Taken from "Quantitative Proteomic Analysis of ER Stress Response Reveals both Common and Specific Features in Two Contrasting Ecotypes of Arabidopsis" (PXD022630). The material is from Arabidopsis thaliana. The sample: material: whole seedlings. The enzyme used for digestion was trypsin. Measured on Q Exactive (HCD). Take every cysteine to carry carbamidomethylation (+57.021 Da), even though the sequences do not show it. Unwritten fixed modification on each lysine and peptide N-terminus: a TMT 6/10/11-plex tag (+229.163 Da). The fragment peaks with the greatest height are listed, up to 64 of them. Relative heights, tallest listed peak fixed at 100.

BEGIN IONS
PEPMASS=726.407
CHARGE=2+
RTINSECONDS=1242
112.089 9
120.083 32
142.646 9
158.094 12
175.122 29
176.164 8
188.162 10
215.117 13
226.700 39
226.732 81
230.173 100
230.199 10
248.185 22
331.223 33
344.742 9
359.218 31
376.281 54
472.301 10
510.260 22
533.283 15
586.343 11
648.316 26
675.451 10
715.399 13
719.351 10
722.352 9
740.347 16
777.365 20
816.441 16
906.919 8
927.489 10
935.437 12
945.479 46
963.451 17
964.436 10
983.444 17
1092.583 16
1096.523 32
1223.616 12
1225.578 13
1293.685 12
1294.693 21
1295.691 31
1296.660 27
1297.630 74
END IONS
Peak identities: {"376.281": "y1 +K", "675.451": "y3 +WI", "331.223": "b1 +T", "533.283": "b3 +SD", "648.316": "b4 +D", "777.365": "b5 +E", "963.451": "b6 +W", "935.437": "a6", "230.173": "tag ion"}
Assignment: TSDDEWIK - 99%
Mods: only the fixed ones; Theoretical neutral mass: 1450.7710 Da; Bond coverage: 6 of 7; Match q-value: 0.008; Precursor neutral mass: 1450.799 Da; Stretches of unproven order: S2-D3